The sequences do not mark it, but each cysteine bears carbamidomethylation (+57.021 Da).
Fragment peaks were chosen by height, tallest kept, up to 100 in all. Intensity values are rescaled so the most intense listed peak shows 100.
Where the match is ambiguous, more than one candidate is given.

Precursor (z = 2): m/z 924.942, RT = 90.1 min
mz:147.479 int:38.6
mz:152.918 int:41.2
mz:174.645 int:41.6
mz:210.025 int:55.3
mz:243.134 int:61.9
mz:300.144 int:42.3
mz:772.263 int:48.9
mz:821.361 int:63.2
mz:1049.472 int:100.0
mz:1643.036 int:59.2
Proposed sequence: LEQSATAVLDACQEASR
Confidence: 60%
Ions assigned:
- b2, 243.134
- y7, 821.361
- y9, 1049.472

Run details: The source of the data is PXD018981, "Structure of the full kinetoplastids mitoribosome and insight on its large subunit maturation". Species in the dataset: Leishmania tarentolae and Trypanosoma cruzi cruzi. Proteolysis: trypsin. Spectrometer: Q Exactive.